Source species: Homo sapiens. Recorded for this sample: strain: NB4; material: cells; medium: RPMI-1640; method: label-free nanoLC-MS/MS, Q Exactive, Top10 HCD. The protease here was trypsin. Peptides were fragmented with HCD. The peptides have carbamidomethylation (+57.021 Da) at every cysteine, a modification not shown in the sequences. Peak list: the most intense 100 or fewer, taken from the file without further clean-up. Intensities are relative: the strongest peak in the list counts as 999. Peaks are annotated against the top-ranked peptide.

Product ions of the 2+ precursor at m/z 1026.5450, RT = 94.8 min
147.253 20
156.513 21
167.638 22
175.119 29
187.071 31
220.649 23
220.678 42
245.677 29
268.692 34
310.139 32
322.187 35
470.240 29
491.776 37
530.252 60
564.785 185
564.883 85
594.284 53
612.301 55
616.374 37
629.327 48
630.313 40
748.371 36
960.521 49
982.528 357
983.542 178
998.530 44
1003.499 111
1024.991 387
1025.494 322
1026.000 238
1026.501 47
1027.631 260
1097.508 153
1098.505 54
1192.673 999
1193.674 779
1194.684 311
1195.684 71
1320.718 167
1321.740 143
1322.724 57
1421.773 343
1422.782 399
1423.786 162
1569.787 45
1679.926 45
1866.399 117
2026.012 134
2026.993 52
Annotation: 175.12 is y1; 322.19 is y2; 982.53 is y8; 1192.67 is y10; 1320.72 is y11; 1421.77 is y12; 187.07 is b2; 630.31 is b7; 612.30 is b7-H2O; 1193.67 is y10 M+1; 1194.68 is y10 M+2; 1195.68 is y10 M+3; 1422.78 is y12 M+1; 1423.79 is y12 M+2
First choice: GESVGSITQPLPSSYLIFR picked at isotope +1
How sure: fairly confident, 90%
Close rivals: none
PTMs: none
Formula: C93H147N23O29
Monoisotopic mass: 2050.0735 Da
Explained intensity: 54%
Bonds covered: 7 of 18